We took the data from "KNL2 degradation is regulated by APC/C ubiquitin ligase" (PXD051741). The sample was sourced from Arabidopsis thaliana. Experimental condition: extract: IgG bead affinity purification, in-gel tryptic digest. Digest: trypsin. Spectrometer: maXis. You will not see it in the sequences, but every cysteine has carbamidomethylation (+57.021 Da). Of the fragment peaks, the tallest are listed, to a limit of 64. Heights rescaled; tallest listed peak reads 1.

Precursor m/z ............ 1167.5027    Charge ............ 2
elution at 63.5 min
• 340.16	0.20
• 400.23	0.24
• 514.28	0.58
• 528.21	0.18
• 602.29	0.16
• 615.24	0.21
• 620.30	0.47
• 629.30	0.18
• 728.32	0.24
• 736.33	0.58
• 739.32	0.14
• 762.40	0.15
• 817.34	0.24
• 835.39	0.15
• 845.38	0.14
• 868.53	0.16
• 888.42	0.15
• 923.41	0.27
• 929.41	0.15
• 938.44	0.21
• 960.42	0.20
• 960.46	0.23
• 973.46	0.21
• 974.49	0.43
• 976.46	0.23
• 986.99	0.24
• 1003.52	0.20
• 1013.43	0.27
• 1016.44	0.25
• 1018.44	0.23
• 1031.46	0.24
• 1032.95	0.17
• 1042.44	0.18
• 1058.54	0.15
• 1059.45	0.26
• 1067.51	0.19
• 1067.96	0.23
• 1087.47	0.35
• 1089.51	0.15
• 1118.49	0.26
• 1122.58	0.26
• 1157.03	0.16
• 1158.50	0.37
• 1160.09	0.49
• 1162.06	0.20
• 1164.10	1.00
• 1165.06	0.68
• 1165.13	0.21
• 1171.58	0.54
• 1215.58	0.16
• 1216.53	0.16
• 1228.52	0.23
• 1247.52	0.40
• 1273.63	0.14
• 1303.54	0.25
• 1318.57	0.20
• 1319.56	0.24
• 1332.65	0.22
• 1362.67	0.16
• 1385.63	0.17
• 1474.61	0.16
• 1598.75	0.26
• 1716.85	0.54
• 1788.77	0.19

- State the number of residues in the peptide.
  Residue count: 23.

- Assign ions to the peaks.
  y3 (340.16); b5 (514.28); y5 (528.21); y6 (615.24); y7 (728.32); y9 (929.41); b9 (960.42); b10-H2O (1013.43); y10 (1016.44); b10 (1031.46); y11 (1087.47); b11 (1118.49); parent-H2O²⁺ (1158.50); y12 (1216.53); b12 (1247.52); y13 (1303.54); b13 (1318.57); b13 isotope (1319.56); b15-H2O (1474.61); b18-H2O (1788.77)

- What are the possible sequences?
  SVVDLDDDTASEASSNLSGMSAY
Confidence: near certain, 99%

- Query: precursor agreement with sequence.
  The deviation from the calculated m/z of 1167.4999 is +2.4 ppm.

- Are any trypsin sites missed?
  No.